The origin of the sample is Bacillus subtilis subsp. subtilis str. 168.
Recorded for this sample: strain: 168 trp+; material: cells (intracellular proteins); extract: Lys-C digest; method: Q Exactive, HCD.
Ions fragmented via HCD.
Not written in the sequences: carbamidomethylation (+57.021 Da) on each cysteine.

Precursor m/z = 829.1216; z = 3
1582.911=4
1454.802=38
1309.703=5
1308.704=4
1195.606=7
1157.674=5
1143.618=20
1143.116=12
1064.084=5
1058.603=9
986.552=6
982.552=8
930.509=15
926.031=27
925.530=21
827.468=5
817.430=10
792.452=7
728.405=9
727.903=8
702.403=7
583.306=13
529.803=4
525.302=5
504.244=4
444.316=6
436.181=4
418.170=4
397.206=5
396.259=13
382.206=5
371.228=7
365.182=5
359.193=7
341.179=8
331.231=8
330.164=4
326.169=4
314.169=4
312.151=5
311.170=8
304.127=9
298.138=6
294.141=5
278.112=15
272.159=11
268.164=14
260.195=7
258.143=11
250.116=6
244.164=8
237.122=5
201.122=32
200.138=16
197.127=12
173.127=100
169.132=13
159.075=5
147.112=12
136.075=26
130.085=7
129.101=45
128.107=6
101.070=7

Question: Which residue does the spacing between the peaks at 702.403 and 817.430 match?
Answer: Gap: 115.027 | Match: aspartate (D) | Residue mass: 115.027

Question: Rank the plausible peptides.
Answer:
1. TVGTYNPVAKPAEVKIDEELALK, high, 99%

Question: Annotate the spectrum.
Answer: y1 = 147.112; y2 = 260.195; y3 = 331.231; y4 = 444.316; y6 = 702.403; y7 = 817.430; y8 = 930.509; y9 = 1058.603; y9++ = 529.803; y10 = 1157.674; y13 = 1454.802; y13++ = 727.903; y14 = 1582.911; y15++ = 827.468; y17++ = 925.530; y18++ = 982.552; y19++ = 1064.084; y21++ = 1143.116; b2 = 201.122; b3 = 258.143; b4 = 359.193; y1-H2O = 129.101; y1-NH3 = 130.085; b4-H2O = 341.179; b5-H2O = 504.244; a2 = 173.127; int(GT) = 159.075; int(PV-CO) = 169.132; int(PV) = 197.127; int(AK) = 200.138; int(YN-CO) = 250.116; int(PVA) = 268.164; int(YN) = 278.112; int(PAE) = 298.138; int(NPV) = 311.170; int(ELA) = 314.169; int(NPVA) = 382.206; int(PVAK) = 396.259; int(PAEV) = 397.206; int(GTYN) = 436.181; int(PAEVK) = 525.302; immonium Y = 136.075; y13++ iso1 = 728.405; y17++ iso1 = 926.031; y21++ iso1 = 1143.618

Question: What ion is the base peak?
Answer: For m/z 173.127, the assignment is a2: the first 2 residues (TV), charge 1+, minus CO.

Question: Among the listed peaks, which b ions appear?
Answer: b2, b3 and b4.

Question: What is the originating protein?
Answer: Small ribosomal subunit protein bS16 (rpsP, P21474), residues 36 to 58.